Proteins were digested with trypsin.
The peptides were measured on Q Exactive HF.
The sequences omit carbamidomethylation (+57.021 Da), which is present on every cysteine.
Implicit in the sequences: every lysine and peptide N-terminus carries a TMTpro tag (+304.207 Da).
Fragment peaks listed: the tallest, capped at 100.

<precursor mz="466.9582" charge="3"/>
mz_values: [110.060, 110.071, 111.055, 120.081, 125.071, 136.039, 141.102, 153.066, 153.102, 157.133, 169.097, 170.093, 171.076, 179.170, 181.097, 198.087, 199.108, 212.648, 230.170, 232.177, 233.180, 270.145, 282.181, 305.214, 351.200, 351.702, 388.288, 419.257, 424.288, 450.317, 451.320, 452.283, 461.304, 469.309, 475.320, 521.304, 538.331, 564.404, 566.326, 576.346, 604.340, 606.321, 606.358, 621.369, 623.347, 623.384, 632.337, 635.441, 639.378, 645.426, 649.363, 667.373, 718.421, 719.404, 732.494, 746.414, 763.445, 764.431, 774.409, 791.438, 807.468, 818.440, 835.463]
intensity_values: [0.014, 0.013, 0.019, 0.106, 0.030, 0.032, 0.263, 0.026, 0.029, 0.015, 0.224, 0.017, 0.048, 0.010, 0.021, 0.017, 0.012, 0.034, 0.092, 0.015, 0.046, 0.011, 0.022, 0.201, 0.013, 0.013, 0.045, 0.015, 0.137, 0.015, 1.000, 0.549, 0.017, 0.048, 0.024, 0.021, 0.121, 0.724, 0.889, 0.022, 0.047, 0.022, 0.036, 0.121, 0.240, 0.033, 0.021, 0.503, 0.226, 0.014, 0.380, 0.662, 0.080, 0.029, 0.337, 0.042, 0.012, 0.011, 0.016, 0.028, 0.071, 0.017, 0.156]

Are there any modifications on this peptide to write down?
The answer is no.

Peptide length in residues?
It contains 7 residues.

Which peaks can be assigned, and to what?
451.320 (y1 +K); 564.404 (y2 +L); 635.441 (y3 +A); 732.494 (y4 +P); 452.283 (b1 +F); 566.326 (b2 +N); 667.373 (b3 +T); 764.431 (b4 +P); 835.463 (b5 +A); 649.363 (b3-H2O); 746.414 (b4-H2O); 818.440 (b5-NH3); 424.288 (a1); 538.331 (a2); 639.378 (a3); 807.468 (a5); 141.102 (internal-PA-CO); 169.097 (internal-PA); 181.097 (internal-TP-H2O); 199.108 (internal-TP); 270.145 (internal-TPA); 282.181 (internal-PAL); 120.081 (immonium F); 305.214 (intact tag)

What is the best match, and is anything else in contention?
FNTPALK
Match confidence: 99%

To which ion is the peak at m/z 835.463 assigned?
The identity of the m/z 835.463 peak is b5: the first 5 residues (FNTPA), charge 1+.

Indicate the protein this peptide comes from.
Tyrosine--tRNA ligase, cytoplasmic (Yars1, Q4KM49), residues 328 to 334.

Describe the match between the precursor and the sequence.
Calculated m/z 466.9582 implies an error of 0.0 ppm.